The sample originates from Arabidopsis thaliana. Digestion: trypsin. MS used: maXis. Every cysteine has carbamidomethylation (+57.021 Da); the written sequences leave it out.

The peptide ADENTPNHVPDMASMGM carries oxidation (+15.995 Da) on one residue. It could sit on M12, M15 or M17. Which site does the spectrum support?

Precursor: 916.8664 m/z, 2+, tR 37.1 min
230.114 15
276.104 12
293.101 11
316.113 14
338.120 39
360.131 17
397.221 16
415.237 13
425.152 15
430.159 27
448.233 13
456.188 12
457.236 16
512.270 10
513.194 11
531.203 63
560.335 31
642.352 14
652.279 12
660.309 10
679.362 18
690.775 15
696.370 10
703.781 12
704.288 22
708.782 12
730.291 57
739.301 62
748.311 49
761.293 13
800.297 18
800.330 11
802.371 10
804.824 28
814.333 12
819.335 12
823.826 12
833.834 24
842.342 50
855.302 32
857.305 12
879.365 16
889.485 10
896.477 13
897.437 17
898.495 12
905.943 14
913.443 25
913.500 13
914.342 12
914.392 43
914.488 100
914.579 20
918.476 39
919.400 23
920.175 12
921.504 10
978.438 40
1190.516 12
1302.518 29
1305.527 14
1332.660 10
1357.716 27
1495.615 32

The site of modification is M12; the peptide is ADENTPNHVPDM[Oxidation]ASMGM. Ion(s) y3 at 338.120, b14^2 at 748.311 and b14 at 1495.615: match for M12, no match for M15. A modification at M12 accounts for y3 at 338.120, b14^2 at 748.311 and b16^2 at 842.342, whereas one at M17 does not.

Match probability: 99%
Annotated peaks:
- 531.203: b5
- 739.301: b14-H2O^2
- 842.342: b16^2
- 748.311: b14^2
- 978.438: b9
- 338.120: y3
- 855.302: y8
- 1495.615: b14
- 1302.518: y12
- 804.824: b15-H2O^2
- 430.159: b4
- 833.834: b16-NH3^2
- 879.365: b8
- 425.152: y4
- 316.113: b3
- 448.233: internal-PNHV
- 1190.516: b11
- 823.826: y15^2
- 513.194: b5-H2O
- 660.309: internal-PNHVPD